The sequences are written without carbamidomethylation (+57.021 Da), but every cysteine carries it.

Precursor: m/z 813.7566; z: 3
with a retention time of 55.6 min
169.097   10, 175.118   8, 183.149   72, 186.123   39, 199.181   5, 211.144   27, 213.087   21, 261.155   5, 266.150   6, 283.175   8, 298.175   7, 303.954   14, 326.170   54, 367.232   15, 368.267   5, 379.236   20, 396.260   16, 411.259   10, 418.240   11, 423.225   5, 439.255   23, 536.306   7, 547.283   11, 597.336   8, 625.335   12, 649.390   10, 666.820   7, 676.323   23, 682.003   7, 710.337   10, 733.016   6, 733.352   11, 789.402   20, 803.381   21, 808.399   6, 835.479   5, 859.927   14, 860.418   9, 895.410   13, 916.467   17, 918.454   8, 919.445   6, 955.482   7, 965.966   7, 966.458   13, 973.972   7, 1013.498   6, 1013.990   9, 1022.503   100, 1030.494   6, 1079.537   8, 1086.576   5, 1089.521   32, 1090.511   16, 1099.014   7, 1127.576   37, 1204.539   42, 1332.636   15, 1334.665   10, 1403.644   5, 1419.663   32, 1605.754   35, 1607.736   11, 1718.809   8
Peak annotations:
- b2-NH3, 169.097
- y1, 175.118
- int. PI-CO, 183.149
- b2, 186.123
- int. PI, 211.144
- int. PD, 213.087
- b3-NH3, 266.150
- b3, 283.175
- int. IPD, 326.170
- a4, 368.267
- b4-NH3, 379.236
- b4, 396.260
- y4, 418.240
- int. PIPD, 423.225
- int. IPDI, 439.255
- int. PIPDI, 536.306
- y5, 547.283
- int. PDIIW, 625.335
- int. PIPDII, 649.390
- y12²⁺, 666.820
- y6, 676.323
- y13²⁺, 710.337
- y7, 789.402
- y14²⁺, 803.381
- y15²⁺, 859.927
- y16²⁺, 916.467
- y8, 918.454
- y17²⁺, 973.972
- y18-H2O²⁺, 1013.498
- y18-NH3²⁺, 1013.990
- y18²⁺, 1022.503
- y10, 1089.521
- y20²⁺, 1127.576
- y11, 1204.539
- y12, 1332.636
- y13, 1419.663
- y14, 1605.754
- y15, 1718.809
Candidate: GKPIPDIIWSKDGNELEETAAR
Est. probability: 99%
Molecular formula: C107H171N29O36
Calculated monoisotopic mass: 2438.2442 Da
Matched intensity: 78%
Bonds covered: 17 of 21
From protein: Titin (Ttn, A2ASS6)
Taxon: Mus musculus
Measured neutral mass: 2438.248 Da
Residues whose order the peaks leave open: G1-K2, G13-N14, T19-A21

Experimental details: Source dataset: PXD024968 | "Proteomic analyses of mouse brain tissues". Sample from Mus musculus. Proteins were digested with trypsin. Fragmentation: HCD; instrument: Q Exactive HF.